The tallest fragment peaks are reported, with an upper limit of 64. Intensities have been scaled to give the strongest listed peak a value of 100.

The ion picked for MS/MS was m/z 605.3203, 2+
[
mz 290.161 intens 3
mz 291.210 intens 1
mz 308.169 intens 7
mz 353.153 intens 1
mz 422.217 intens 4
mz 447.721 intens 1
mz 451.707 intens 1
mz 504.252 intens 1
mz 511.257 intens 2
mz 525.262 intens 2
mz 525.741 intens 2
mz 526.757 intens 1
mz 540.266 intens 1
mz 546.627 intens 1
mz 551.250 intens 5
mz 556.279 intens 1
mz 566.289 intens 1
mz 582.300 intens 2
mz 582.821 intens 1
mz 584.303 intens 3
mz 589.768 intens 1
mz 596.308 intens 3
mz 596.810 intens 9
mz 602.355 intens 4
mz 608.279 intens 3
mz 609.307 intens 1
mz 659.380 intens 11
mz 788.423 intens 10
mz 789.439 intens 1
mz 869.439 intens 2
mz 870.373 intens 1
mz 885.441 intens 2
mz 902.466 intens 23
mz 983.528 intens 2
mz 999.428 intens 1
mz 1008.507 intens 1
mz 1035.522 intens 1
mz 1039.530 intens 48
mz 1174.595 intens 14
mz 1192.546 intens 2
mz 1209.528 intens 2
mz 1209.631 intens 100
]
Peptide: GLHNEGSNLLR [99%]
Elemental formula: C50H84N18O17
Mass error: -0.1 ppm
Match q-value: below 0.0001
Protein match: UPF0262 protein CCNA_02430 (CCNA_02430, B8GZA6)
Location: 121-131
Taxon: Caulobacter vibrioides
Stretches of unproven order: G1-L2, S7-L10
Interpreted peaks: b3-H2O (290.161), b3 (308.169), b4 (422.217), y9-H2O^2 (511.257), b5 (551.250), precursor-H2O^2 (596.308), precursor-NH3^2 (596.810), y5 (602.355), b6 (608.279), y6 (659.380), y7 (788.423), y8-NH3 (885.441), y8 (902.466), b10 (1035.522), y9 (1039.530), precursor (1209.631)

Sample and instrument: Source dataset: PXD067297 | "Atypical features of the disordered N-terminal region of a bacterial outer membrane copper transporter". Organism(s): Caulobacter vibrioides NA1000. The sample: strain: NA1000; medium: PYE. The proteins were cleaved with trypsin. Which instrument? timsTOF Pro.